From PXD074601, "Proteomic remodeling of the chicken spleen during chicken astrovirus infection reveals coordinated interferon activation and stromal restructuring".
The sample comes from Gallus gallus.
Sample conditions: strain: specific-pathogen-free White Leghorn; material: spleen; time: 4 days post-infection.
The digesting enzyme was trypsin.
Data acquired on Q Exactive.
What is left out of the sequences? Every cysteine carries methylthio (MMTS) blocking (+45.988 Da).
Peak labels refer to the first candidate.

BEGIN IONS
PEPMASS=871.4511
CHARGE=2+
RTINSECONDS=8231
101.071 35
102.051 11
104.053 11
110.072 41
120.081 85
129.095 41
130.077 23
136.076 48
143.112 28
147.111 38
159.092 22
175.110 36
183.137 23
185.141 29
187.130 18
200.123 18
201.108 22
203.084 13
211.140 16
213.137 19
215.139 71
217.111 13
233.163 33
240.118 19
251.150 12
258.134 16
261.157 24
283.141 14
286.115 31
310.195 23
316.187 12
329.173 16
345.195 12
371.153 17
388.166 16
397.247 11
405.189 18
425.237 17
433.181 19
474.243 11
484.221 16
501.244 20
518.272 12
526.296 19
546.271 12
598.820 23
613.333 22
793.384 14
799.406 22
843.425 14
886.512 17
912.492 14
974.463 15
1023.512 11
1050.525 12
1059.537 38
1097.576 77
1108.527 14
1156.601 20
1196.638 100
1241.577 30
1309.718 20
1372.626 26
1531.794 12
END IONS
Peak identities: 147.111 y1 +K, 526.296 y4 +HLE, 613.333 y5 +S, 799.406 y6 +W, 912.492 y7 +L, 1097.576 y9 +GQ, 1196.638 y10 +V, 598.820 y10++, 1309.718 y11 +L, 286.115 b3 +GNN, 433.181 b4 +F, 546.271 b5 +L, 1023.512 y8-NH3, 405.189 a4, 518.272 a5, 101.071 immonium Q, 110.072 immonium H, 120.081 immonium F, 159.092 immonium W
Possible identities: {"GNNFLVGQLWSHLEK": 0.99}
Elemental formula: C80H120N22O22 | Calculated monoisotopic mass: 1740.8948 Da | Precursor error: -4.1 ppm | Share of listed intensity explained: 40% | Backbone bonds with an ion: 9 of 14 | Protein match: Isoamyl acetate-hydrolyzing esterase 1 homolog (IAH1, A0A8V0XIU4) | Location: 270-284 | Organism: Gallus gallus | Stretches of unproven order: G1-N3, G7-Q8, H12-E14